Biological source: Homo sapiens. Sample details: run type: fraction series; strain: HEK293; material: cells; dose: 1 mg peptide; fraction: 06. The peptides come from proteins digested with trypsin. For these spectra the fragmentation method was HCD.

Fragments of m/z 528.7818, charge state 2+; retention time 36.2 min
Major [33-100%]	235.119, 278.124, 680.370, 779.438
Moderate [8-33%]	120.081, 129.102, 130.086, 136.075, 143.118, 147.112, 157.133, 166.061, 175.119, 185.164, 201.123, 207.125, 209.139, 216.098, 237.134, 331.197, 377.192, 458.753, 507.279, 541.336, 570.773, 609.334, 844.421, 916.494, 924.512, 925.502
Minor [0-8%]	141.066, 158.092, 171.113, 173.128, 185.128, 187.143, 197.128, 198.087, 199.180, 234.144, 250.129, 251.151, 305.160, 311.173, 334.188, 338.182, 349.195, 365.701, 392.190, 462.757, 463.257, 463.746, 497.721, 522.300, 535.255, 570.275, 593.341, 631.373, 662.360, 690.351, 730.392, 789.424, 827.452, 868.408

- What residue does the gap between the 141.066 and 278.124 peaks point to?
  Difference 137.058, in line with histidine (H) (residue mass 137.059).

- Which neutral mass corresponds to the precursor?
  Evaluating 2 × (m/z − 1.00728) gives 1055.549 Da.

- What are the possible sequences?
  (carb)-PHVASLSFR
Confidence: secure, 99%

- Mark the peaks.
  680.370 y6+; 779.438 y7+; 278.124 b2+; 458.753 y8++; 120.081 F immonium; 609.334 y5+; 175.119 y1+; 237.134 internal-HV; 201.123 internal-SL; 377.192 b3+; 209.139 internal-HV-CO; 143.118 internal-VA-CO; 916.494 y8+; 173.128 internal-SL-CO; 141.066 b1+; 250.129 a2+; 171.113 internal-VA; 522.300 y4+; 349.195 a3+; 392.190 y3-NH3+; 158.092 y1-NH3+; 535.255 b5+; 662.360 y6-H2O+; 305.160 y2-NH3+

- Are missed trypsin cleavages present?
  None.